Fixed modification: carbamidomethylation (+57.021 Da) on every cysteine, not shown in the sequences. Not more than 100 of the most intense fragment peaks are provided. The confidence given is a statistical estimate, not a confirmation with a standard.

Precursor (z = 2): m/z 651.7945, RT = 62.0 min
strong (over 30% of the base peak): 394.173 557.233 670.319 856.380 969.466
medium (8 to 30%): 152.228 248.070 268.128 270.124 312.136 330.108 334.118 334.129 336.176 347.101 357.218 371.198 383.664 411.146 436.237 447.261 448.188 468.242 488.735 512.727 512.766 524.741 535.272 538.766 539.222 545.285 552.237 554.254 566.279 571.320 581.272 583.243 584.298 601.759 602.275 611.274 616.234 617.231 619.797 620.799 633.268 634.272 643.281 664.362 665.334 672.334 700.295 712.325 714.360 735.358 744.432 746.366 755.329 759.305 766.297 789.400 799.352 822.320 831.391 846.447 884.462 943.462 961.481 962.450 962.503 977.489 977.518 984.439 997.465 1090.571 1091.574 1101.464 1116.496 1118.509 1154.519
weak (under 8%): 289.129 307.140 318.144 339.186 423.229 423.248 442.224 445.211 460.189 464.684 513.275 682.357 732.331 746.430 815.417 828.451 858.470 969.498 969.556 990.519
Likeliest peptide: WM[+15.9949]LGELYSCK
How sure: confident, 99%
Modified residues: oxidation on M2 | Calculated monoisotopic mass: 1301.5784 Da | Error: -3.1 ppm | Share of listed intensity explained: 35% | Bonds covered: 8 of 9 | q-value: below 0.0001 | Neutral mass: 1301.574 Da | Order not fixed by the main ion series: C9-K10
Fragment annotation: 307.140 y2; 394.173 y3; 557.233 y4; 670.319 y5; 799.352 y6; 856.380 y7; 969.466 y8; 1116.496 y9; 334.118 b2; 633.268 b5; 289.129 y2-18; 539.222 y4-18; 270.124 b2-64; 643.281 prec-17(2+); 318.144 internal M[+15.9949]LG

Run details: Enzyme: trypsin. Source instrument: timsTOF Pro.